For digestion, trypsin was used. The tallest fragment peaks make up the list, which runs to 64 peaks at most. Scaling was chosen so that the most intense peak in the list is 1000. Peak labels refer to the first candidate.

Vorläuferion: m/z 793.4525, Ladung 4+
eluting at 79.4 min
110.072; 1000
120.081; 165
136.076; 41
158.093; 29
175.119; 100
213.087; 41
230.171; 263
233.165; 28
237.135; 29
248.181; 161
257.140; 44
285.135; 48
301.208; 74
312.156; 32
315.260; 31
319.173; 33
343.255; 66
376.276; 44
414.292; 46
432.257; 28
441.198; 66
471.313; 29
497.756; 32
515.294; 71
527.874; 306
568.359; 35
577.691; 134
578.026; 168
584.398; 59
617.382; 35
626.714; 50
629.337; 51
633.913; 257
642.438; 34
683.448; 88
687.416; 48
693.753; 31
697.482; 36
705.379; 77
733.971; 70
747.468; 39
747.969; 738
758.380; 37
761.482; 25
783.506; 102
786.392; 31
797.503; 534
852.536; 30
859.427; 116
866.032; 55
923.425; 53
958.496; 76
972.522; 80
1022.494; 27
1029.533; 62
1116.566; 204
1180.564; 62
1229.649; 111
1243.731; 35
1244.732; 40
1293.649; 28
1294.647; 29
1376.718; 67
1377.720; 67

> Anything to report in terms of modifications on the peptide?
Yes, the peptide is modified: a TMT 6/10/11-plex tag on the N-terminus, a TMT 6/10/11-plex tag on K6 and oxidation on M21.

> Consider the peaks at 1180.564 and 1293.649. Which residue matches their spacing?
Between the peaks lies a gap of 113.085, matching leucine or isoleucine (L/I), for which the residue mass is 113.084.

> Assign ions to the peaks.
ion	m/z
imm. H	110.072
imm. F	120.081
y1-NH3	158.093
y1	175.119
int. PD	213.087
whole tag	230.171
int. VH	237.135
int. HF-CO	257.140
int. HF	285.135
b1	301.208
int. PDV	312.156
y3	319.173
b2	414.292
y4	432.257
int. PDVE	441.198
b3	471.313
y5-CH4SO	515.294
b6++	527.874
b12+++	577.691
b12+++ M+1	578.026
b4	584.398
b13+++	626.714
y6-CH4SO	629.337
b8++	633.913
b9++	683.448
b5	697.482
b10++	747.969
y7-CH4SO	758.380
b11++	797.503
y8-CH4SO	859.427
b12++	866.032
y8	923.425
y9-CH4SO	958.496
y9	1022.494
y10-CH4SO	1029.533
y11-CH4SO	1116.566
y11	1180.564
y12-CH4SO	1229.649
y12	1293.649
y12 M+1	1294.647
y13-CH4SO	1376.718
y13-CH4SO M+1	1377.720

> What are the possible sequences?
[+229.1629]-AIGLIK[+229.1629]PDVEVHFISAVTENM[+15.9949]ISGR
Match confidence: confident, 99%